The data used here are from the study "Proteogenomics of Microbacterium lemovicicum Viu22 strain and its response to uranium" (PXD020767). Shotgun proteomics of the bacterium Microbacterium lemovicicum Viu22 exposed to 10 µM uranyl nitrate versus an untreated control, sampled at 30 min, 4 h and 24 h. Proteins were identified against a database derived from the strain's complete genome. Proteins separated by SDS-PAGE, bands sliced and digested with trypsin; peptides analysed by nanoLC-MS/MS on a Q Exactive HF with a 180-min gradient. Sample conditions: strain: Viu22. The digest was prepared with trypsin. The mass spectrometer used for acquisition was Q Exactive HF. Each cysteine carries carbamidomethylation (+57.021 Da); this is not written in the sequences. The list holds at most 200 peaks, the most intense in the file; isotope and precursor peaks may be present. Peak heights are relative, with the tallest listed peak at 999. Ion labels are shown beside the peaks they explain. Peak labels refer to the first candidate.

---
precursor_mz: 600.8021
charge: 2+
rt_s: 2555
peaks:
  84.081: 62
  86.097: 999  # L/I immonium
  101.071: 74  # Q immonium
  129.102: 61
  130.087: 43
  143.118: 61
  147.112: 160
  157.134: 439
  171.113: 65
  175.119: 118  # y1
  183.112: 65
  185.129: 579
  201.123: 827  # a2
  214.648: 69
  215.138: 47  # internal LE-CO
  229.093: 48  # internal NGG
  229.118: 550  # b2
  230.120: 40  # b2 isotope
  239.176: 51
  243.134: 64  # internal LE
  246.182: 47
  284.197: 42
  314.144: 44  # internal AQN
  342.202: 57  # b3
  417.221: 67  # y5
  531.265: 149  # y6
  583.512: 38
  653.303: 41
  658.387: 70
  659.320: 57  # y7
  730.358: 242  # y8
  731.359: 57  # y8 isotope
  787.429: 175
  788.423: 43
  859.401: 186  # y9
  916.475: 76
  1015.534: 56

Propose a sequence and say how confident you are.
DLLEAQNGGAGR (confidence 99%)
Looks chimeric with: LAVEEGQQVVK (2+, m/z 600.34): y1 147.11, b2 185.13, y2 246.18, b3 284.20, y6 658.39, y7 787.43, y8 916.48, y9 1015.53